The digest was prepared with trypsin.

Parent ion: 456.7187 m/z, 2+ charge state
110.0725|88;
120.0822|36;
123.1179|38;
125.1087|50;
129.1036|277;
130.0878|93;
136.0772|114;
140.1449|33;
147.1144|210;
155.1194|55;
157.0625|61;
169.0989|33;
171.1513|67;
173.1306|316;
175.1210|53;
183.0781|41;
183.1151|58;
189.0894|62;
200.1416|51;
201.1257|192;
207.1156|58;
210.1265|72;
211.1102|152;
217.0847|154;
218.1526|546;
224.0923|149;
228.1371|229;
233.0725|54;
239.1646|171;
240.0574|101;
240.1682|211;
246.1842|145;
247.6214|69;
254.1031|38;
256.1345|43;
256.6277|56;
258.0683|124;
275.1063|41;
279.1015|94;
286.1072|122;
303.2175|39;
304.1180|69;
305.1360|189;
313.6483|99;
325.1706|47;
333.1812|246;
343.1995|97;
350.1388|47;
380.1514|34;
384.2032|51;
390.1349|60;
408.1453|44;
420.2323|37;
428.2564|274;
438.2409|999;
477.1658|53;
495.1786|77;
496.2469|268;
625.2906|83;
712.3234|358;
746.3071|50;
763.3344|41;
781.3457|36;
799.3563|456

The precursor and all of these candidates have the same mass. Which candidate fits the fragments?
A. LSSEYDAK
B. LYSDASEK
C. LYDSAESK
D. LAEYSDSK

A fits best. b and y ions matched to peaks: 8 for A, 2 for B, 2 for C and 2 for D.

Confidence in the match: 99%
Ions assigned:
129.10 y(1)-18
130.09 y(1)-17
136.08 Y immonium
147.11 y(1)
173.13 a(2)
183.12 b(2)-18
200.14 y(2)-18
201.13 b(2)
218.15 y(2)
286.11 internal SSE-18
304.12 internal SSE
333.18 y(3)
350.14 internal YDA
380.15 internal SEY
390.13 internal EYD-18
408.15 internal EYD
495.18 internal SEYD
496.25 y(4)
625.29 y(5)
712.32 y(6)
781.35 y(7)-18
799.36 y(7)